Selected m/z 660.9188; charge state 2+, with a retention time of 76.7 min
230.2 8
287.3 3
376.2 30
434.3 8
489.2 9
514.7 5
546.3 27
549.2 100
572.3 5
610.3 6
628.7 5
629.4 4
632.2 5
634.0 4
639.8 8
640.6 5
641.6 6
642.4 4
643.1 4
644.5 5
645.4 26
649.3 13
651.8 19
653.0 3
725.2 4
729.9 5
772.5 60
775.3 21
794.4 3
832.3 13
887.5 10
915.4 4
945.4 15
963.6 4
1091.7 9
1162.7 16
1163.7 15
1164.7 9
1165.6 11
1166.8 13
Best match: [+229.1629]-GFDILGIK[+229.1629]
Reliability: 0.99
Calculated mass: 1319.8219 Da; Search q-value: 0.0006; Species: Mus musculus; Measured neutral mass: 1319.823 Da; Stretches of unproven order: none
Ion assignments: 376.2 is y1+ +K[+229.1629] | 489.2 is y2+ +I | 546.3 is y3+ +G | 772.5 is y5+ +IL | 887.5 is y6+ +D | 287.3 is b1+ +[+229.1629]-G | 434.3 is b2+ +F | 549.2 is b3+ +D | 775.3 is b5+ +IL | 832.3 is b6+ +G | 945.4 is b7+ +I | 651.8 is parent-H2O++

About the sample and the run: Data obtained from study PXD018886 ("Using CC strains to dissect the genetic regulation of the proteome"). Sample origin: Mus musculus. Conditions of this sample: material: liver; strain: Collaborative Cross inbred strains (mixed); mixed: 10 Collaborative Cross mice of both sexes plus pooled reference channel. Protease: trypsin. The mass spectrometer used was Orbitrap Fusion Lumos, with CID as the fragmentation method. Fragment tolerance: 0.5 m/z.